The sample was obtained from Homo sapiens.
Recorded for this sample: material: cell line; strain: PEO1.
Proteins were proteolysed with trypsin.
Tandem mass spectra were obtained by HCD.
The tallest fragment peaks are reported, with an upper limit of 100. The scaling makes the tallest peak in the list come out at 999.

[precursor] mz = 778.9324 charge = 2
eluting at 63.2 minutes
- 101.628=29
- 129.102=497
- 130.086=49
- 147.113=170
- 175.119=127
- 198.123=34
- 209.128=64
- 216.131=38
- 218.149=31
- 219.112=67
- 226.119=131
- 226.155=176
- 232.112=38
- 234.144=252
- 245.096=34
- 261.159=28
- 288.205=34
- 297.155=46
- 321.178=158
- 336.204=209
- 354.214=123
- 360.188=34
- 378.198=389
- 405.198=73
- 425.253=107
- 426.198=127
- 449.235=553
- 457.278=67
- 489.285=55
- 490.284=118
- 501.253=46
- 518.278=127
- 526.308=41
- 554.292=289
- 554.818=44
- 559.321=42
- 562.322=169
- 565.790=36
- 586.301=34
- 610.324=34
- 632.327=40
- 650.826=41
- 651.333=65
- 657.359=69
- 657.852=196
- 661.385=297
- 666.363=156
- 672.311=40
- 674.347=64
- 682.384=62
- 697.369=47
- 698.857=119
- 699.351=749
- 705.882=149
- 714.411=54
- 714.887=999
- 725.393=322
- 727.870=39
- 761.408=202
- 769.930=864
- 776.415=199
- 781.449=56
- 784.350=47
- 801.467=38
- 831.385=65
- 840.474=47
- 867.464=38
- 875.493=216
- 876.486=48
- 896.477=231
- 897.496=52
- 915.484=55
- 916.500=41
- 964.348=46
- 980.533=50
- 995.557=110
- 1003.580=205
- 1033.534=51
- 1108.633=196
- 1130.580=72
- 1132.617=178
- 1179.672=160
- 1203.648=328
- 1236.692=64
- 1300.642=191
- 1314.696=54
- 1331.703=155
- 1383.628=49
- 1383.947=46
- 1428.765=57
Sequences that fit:
1. KPQAEKVDVIAGSSK, probability 0.99
Mods: none | Chemical formula: C67H117N19O23 | Matched intensity: 70% | Backbone bonds with an ion: 14 of 14 | Source protein: Bromodomain-containing protein 4 (BRD4, O60885)
Marked peaks:
147.113 → y1
234.144 → y2
321.178 → y3
378.198 → y4
449.235 → y5
562.322 → y6
661.385 → y7
776.415 → y8
875.493 → y9
1003.580 → y10
1132.617 → y11
1203.648 → y12
1331.703 → y13
666.363 → y13²⁺
1428.765 → y14
714.887 → y14²⁺
226.155 → b2
354.214 → b3
425.253 → b4
554.292 → b5
682.384 → b6
781.449 → b7
896.477 → b8
995.557 → b9
1108.633 → b10
554.818 → b10²⁺
1179.672 → b11
1236.692 → b12
705.882 → b14²⁺
129.102 → y1-H2O
130.086 → y1-NH3
216.131 → y2-H2O
360.188 → y4-H2O
1314.696 → y13-NH3
657.359 → y13-H2O²⁺
657.852 → y13-NH3²⁺
209.128 → b2-NH3
336.204 → b3-H2O
697.369 → b14-NH3²⁺
769.930 → parent-H2O²⁺
198.123 → internal-PQ-CO
226.119 → internal-PQ
297.155 → internal-PQA
426.198 → internal-PQAE